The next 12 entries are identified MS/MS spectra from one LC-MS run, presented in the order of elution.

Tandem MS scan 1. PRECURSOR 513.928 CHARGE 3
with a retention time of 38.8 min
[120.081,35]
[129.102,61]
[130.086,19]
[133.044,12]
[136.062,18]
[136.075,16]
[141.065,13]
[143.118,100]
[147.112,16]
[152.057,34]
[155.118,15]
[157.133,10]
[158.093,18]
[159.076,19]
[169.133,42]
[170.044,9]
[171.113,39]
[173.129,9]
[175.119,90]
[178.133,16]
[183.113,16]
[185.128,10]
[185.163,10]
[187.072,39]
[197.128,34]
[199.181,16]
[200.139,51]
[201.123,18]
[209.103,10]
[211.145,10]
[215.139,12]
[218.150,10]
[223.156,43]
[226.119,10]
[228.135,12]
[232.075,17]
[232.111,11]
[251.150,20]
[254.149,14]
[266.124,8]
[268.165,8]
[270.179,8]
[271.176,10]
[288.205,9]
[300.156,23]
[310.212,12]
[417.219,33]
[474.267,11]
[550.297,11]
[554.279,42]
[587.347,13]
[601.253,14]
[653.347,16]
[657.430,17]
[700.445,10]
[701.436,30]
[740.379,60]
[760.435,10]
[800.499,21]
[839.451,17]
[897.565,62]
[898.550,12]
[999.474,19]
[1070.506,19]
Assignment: AVGEIAC[+57.0215]VSVHGANR
Estimated probability: 99%
Theoretical neutral mass: 1538.7624 Da
Intensity explained: 38%
Peak identities: 133.04 = imm C(cam); 143.12 = a2; 158.09 = y1-NH3; 171.11 = b2; 175.12 = y1; 200.14 = a3; 228.14 = b3; 266.12 = HGA internal; 300.16 = GEI internal; 417.22 = y4; 554.28 = y5; 653.35 = y6; 740.38 = y7; 839.45 = y8; 999.47 = y9; 1070.51 = y10

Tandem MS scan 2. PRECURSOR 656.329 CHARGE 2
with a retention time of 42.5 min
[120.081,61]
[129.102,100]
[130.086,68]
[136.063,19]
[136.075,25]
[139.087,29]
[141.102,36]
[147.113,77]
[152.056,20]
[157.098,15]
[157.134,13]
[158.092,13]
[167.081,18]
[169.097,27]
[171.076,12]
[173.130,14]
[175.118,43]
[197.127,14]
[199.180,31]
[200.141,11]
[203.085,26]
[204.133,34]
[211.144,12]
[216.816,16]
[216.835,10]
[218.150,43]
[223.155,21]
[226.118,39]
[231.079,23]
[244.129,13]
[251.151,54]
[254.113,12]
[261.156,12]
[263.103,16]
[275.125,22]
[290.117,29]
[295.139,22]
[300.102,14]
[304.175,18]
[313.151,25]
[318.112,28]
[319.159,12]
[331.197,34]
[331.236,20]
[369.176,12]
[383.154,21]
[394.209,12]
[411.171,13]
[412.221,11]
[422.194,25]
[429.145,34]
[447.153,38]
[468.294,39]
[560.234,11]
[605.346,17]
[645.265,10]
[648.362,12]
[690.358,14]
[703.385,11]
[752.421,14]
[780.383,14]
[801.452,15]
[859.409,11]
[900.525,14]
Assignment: [+26.0157]-M[+15.9949]GSEIFHHLAK
Estimated probability: 85%
Runners-up: another sequence or form (15%)
Theoretical neutral mass: 1310.6441 Da
Intensity explained: 47%
Peak identities: 120.08 = imm F; 129.10 = y1-H2O; 130.09 = y1-NH3; 147.11 = y1; 167.08 = b2-CH4SO; 200.14 = y2-H2O; 203.09 = a2; 218.15 = y2; 231.08 = b2; 254.11 = b3-CH4SO; 290.12 = a3; 300.10 = b3-H2O; 318.11 = b3; 331.24 = y3; 383.15 = b4-CH4SO; 422.19 = FHH internal; 429.15 = b4-H2O; 447.15 = b4; 468.29 = y4; 560.23 = b5; 605.35 = y5; 752.42 = y6

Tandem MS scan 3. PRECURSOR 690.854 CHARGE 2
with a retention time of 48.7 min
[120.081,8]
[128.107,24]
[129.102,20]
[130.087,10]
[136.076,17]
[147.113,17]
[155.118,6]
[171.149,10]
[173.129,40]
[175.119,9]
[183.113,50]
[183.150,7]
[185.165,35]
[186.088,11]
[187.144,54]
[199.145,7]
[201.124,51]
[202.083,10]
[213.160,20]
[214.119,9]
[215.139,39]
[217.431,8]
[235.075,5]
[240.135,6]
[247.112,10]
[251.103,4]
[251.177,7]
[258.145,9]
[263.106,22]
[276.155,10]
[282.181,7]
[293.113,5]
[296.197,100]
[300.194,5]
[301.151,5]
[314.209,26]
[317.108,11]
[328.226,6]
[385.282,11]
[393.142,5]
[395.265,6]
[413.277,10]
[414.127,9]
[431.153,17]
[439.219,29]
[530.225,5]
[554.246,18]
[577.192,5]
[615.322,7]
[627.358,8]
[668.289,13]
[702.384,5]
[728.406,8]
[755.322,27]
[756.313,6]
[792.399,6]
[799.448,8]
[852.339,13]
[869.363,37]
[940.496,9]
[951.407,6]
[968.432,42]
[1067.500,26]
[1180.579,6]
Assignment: VTIVVNSNDYEK
Estimated probability: 99%
Theoretical neutral mass: 1379.6933 Da
Intensity explained: 79%
Peak identities: 129.10 = y1-H2O; 130.09 = y1-NH3; 136.08 = imm Y; 147.11 = y1; 171.15 = VV-CO internal; 173.13 = a2; 183.11 = b2-H2O; 185.17 = IV-CO internal; 187.14 = TI-CO internal; 199.15 = VV internal; 201.12 = b2; 202.08 = NS internal; 213.16 = IV internal; 214.12 = VN internal; 215.14 = TI internal; 258.15 = y2-H2O; 276.16 = y2; 293.11 = YE internal; 296.20 = b3-H2O; 301.15 = VNS internal; 314.21 = b3; 317.11 = SND internal; 385.28 = a4; 393.14 = NDY internal; 395.27 = b4-H2O; 413.28 = b4; 431.15 = NSND internal; 439.22 = y3; 554.25 = y4; 668.29 = y5; 755.32 = y6; 852.34 = y7-NH3; 869.36 = y7; 951.41 = y8-NH3; 968.43 = y8; 1067.50 = y9; 1180.58 = y10

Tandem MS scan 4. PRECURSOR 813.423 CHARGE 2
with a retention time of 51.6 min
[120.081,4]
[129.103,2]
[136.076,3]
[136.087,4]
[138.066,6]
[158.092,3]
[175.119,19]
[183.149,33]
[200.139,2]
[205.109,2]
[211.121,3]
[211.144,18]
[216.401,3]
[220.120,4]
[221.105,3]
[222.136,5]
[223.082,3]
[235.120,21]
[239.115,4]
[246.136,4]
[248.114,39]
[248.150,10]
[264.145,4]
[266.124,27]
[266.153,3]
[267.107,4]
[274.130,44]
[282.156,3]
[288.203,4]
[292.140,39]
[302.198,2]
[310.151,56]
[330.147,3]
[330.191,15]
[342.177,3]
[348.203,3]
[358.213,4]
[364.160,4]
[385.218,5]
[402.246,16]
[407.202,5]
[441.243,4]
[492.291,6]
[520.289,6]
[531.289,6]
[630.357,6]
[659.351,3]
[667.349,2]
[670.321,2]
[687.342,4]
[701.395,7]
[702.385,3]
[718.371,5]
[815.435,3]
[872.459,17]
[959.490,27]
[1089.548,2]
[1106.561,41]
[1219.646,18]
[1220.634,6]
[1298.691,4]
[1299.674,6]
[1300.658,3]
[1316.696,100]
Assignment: ATHPIFSGNAVENIR
Estimated probability: 99%
Theoretical neutral mass: 1624.8322 Da
Intensity explained: 69%
Peak identities: 120.08 = imm F; 158.09 = y1-NH3; 175.12 = y1; 183.15 = PI-CO internal; 211.12 = TH-CO internal; 211.14 = PI internal; 221.11 = TH-H2O internal; 235.12 = HP internal; 239.12 = TH internal; 282.16 = a3; 288.20 = y2; 292.14 = b3-H2O; 310.15 = b3; 342.18 = GNAV internal; 348.20 = HPI internal; 358.21 = PIF internal; 385.22 = y3-NH3; 402.25 = y3; 407.20 = b4; 492.29 = a5; 520.29 = b5; 531.29 = y4; 630.36 = y5; 701.40 = y6; 718.37 = y13-H2O 2+; 815.44 = y7; 872.46 = y8; 959.49 = y9; 1106.56 = y10; 1219.65 = y11; 1298.69 = y12-H2O; 1299.67 = y12-NH3; 1316.70 = y12

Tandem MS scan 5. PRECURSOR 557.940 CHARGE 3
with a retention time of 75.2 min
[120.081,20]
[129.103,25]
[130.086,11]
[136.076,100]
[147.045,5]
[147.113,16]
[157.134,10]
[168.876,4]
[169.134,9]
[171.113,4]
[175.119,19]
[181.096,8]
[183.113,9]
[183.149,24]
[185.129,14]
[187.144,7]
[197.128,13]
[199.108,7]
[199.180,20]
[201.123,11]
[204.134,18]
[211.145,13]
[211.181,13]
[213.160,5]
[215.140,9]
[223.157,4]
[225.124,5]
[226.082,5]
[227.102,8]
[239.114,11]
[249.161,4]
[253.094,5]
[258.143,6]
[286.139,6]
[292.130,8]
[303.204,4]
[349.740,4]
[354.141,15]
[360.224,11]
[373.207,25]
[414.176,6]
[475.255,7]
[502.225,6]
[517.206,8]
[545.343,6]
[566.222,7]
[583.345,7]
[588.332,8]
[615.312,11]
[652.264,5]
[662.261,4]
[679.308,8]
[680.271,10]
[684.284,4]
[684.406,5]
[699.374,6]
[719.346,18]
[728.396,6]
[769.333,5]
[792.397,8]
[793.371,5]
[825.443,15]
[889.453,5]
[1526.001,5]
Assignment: THDYYLYQLDGVGK
Estimated probability: 99%
Theoretical neutral mass: 1670.7940 Da
Intensity explained: 38%
Peak identities: 129.10 = y1-H2O; 130.09 = y1-NH3; 136.08 = imm Y; 147.11 = y1; 204.13 = y2; 239.11 = b2; 286.14 = LDG internal; 303.20 = y3; 354.14 = b3; 360.22 = y4; 475.26 = y5; 517.21 = b4; 588.33 = y6; 662.26 = b5-H2O; 680.27 = b5; 699.37 = y7-NH3

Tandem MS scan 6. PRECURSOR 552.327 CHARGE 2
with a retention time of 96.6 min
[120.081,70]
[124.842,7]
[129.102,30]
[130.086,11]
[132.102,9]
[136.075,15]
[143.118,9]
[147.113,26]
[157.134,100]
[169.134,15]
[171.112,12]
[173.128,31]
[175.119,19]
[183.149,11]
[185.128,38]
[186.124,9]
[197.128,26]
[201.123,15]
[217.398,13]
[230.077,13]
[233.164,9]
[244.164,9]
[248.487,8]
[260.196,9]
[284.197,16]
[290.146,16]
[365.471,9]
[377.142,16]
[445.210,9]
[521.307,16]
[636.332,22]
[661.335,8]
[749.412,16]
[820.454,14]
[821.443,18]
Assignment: AIVALN[+0.9840]NFIK
Estimated probability: 95%
Theoretical neutral mass: 1102.6386 Da
Intensity explained: 62%
Peak identities: 120.08 = imm F; 129.10 = y1-H2O; 130.09 = y1-NH3; 143.12 = VA-CO internal; 147.11 = y1; 157.13 = a2; 171.11 = VA internal; 185.13 = b2; 230.08 = N[+0.9840]N internal; 260.20 = y2; 284.20 = b3; 377.14 = N[+0.9840]NF internal; 521.31 = y4; 636.33 = y5; 749.41 = y6; 820.45 = y7

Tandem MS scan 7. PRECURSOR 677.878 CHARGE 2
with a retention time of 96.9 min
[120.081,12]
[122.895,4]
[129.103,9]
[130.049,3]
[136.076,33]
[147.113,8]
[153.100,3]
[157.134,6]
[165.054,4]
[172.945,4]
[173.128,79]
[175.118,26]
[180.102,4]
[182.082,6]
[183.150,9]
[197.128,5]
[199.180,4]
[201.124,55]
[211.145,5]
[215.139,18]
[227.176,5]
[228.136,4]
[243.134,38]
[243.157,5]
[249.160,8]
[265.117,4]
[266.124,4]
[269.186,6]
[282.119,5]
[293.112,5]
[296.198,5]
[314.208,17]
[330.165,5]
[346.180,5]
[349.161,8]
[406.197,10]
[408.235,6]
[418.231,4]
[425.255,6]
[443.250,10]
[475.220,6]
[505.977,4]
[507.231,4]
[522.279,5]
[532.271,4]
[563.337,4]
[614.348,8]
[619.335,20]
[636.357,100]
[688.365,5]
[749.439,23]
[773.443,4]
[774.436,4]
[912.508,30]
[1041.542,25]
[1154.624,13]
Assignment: SLLEYIPNHLR
Estimated probability: 99%
Theoretical neutral mass: 1353.7405 Da
Intensity explained: 78%
Peak identities: 136.08 = imm Y; 173.13 = a2; 175.12 = y1; 183.15 = IP-CO internal; 199.18 = LL-CO internal; 201.12 = b2; 211.15 = IP internal; 215.14 = LE-CO internal; 227.18 = LL internal; 243.13 = LE internal; 265.12 = EY-CO internal; 293.11 = EY internal; 296.20 = b3-H2O; 314.21 = b3; 349.16 = PNH internal; 406.20 = LEY internal; 408.24 = y3-NH3; 425.26 = y3; 443.25 = b4; 522.28 = y4-NH3; 619.34 = y5-NH3; 636.36 = y5; 749.44 = y6; 912.51 = y7; 1041.54 = y8; 1154.62 = y9

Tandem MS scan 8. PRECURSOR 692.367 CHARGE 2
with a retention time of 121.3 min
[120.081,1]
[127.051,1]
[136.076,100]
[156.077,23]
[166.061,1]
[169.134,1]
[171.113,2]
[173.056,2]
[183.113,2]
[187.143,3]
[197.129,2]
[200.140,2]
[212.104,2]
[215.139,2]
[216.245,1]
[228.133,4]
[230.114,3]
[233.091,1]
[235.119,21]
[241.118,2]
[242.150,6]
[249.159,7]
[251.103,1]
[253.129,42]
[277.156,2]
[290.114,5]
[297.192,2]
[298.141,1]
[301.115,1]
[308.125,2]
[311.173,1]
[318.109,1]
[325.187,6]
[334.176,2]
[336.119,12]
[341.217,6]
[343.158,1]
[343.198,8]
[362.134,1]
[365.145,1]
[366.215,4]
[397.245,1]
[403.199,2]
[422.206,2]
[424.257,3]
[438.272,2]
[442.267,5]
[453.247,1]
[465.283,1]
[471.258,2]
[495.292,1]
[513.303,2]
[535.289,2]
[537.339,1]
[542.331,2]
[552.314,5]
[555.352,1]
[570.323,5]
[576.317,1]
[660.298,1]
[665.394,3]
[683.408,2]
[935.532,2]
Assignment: GDYLGATIQVIPH
Estimated probability: 99%
Theoretical neutral mass: 1382.7194 Da
Intensity explained: 81%
Peak identities: 136.08 = imm Y; 156.08 = y1; 171.11 = LG internal; 173.06 = b2; 187.14 = TI-CO internal; 197.13 = TI-H2O internal; 200.14 = QV-CO internal; 212.10 = GAT-H2O internal; 215.14 = TI internal; 228.13 = QV internal; 230.11 = GAT internal; 235.12 = y2-H2O; 242.15 = IQ internal; 249.16 = YL-CO internal; 253.13 = y2; 277.16 = YL internal; 308.13 = a3; 318.11 = b3-H2O; 325.19 = TIQ-H2O internal; 334.18 = YLG internal; 336.12 = b3; 341.22 = IQV internal; 343.20 = TIQ internal; 366.22 = y3; 438.27 = QVIP internal; 442.27 = TIQV internal; 465.28 = y4; 576.32 = y5-NH3; 660.30 = b7-H2O; 935.53 = y9

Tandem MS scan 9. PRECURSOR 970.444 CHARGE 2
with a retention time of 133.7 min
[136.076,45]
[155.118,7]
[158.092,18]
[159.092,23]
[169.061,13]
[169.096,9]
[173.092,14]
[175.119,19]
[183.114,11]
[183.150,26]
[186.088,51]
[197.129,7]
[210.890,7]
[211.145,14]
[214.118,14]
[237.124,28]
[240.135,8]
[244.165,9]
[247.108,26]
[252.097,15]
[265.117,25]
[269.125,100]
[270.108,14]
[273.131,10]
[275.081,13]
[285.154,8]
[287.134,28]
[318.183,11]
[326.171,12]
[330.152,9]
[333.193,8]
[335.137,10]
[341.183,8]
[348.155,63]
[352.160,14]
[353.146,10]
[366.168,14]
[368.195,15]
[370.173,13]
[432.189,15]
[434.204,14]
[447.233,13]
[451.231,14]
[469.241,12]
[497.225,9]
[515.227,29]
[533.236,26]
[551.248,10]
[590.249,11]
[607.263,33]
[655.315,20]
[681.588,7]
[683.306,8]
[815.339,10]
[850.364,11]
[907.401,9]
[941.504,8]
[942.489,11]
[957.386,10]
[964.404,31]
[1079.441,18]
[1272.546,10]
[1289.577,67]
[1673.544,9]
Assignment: NATYTVPIDGGGWC[+57.0215]NWK as its M+1 isotope
Estimated probability: 99%
Theoretical neutral mass: 1937.8730 Da
Intensity explained: 69%
Peak identities: 136.08 = imm Y; 158.09 = a2; 159.09 = imm W; 169.06 = b2-NH3; 173.09 = AT internal; 183.15 = PI-CO internal; 186.09 = b2; 197.13 = VP internal; 211.15 = PI internal; 237.12 = TY-CO internal; 247.11 = TY-H2O internal; 265.12 = TY internal; 269.13 = b3-H2O; 270.11 = b3-NH3; 275.08 = C[+57.0215]N internal; 287.13 = b3; 326.17 = PID internal; 333.19 = y2; 348.16 = TYT-H2O internal; 366.17 = TYT internal; 432.19 = b4-H2O; 447.23 = y3; 533.24 = b5-H2O; 551.25 = b5; 590.25 = y4-NH3; 607.26 = y4; 850.36 = y6; 907.40 = y7; 964.40 = y8; 1079.44 = y9; 1272.55 = y11-NH3; 1289.58 = y11

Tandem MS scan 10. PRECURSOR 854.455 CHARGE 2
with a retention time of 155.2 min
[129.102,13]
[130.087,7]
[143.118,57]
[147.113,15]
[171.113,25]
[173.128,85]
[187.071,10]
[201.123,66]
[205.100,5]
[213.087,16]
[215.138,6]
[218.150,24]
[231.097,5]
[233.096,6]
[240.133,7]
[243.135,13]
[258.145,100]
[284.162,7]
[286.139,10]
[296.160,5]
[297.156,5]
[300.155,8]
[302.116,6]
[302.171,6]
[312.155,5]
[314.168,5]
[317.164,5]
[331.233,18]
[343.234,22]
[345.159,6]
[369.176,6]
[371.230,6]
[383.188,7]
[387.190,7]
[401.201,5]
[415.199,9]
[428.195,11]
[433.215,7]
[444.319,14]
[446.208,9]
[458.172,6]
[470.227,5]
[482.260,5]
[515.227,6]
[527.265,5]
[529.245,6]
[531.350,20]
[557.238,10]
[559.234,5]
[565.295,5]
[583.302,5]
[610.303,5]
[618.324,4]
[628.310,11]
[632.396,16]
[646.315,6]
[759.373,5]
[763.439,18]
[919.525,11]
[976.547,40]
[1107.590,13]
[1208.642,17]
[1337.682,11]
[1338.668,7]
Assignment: SLGIETMGGVMTSLIAK
Estimated probability: 99%
Theoretical neutral mass: 1706.8947 Da
Intensity explained: 79%
Peak identities: 129.10 = y1-H2O; 130.09 = y1-NH3; 143.12 = LG-CO internal; 147.11 = y1; 171.11 = LG internal; 173.13 = a2; 201.12 = b2; 205.10 = TM-CO internal; 213.09 = ET-H2O internal; 215.14 = IE-CO internal; 218.15 = y2; 231.10 = ET internal; 233.10 = TM internal; 240.13 = b3-H2O; 243.14 = IE internal; 258.15 = b3; 284.16 = TSL-H2O internal; 300.16 = GIE internal; 302.17 = TSL internal; 331.23 = y3; 343.23 = a4; 345.16 = MGGV internal; 371.23 = b4; 401.20 = GIET internal; 433.22 = MTSL internal; 444.32 = y4; 482.26 = b5-H2O; 531.35 = y5; 583.30 = b6-H2O; 632.40 = y6; 763.44 = y7; 919.53 = y9; 976.55 = y10; 1107.59 = y11; 1208.64 = y12; 1337.68 = y13

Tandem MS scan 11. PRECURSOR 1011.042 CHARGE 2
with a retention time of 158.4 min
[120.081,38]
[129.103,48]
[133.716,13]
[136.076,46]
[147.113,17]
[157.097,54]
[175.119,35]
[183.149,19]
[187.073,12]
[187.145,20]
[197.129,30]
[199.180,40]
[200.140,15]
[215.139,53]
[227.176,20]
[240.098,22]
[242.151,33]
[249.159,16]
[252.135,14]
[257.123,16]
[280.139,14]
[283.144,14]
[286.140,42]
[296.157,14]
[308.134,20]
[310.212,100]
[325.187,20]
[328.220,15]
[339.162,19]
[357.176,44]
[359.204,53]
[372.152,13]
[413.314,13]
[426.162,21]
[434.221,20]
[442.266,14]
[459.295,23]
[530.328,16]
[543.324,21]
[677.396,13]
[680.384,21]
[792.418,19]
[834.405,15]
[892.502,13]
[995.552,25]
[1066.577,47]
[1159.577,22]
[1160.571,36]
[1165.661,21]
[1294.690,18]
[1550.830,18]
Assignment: GVEALEQQVAMALHALPSR as its M+1 isotope
Estimated probability: 98%
Theoretical neutral mass: 2019.0571 Da
Intensity explained: 34%
Peak identities: 129.10 = a2; 157.10 = b2; 175.12 = y1; 286.14 = b3; 339.16 = b4-H2O; 357.18 = b4; 359.20 = y3; 543.32 = y5; 680.38 = y6; 995.55 = y9; 1066.58 = y10; 1165.66 = y11; 1550.83 = y14

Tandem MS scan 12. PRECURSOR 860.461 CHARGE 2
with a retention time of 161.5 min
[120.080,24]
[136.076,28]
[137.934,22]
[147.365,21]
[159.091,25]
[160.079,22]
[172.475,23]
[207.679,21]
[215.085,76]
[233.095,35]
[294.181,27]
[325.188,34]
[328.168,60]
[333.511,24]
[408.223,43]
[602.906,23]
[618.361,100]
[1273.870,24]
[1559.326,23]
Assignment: MTILWSEQLPINFK
Estimated probability: 90%
Theoretical neutral mass: 1718.9066 Da
Intensity explained: 65%
Peak identities: 120.08 = imm F; 159.09 = imm W; 215.09 = b2-H2O; 233.10 = b2; 294.18 = y2; 325.19 = PIN internal; 328.17 = b3-H2O; 408.22 = y3; 618.36 = y5

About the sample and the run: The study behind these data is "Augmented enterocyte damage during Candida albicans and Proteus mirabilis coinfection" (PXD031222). Species in the dataset: Candida albicans and Proteus mirabilis HI4320. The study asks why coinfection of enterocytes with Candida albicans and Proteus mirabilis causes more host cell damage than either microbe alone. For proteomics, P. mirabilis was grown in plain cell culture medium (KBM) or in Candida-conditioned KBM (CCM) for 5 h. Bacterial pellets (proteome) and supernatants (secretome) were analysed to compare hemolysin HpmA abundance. The sample: strain: HI4320; medium: KBM cell culture medium; treatment: none (unconditioned medium); time: 5 h. Proteins were cut into peptides with trypsin. The spectra were recorded on Q Exactive HF.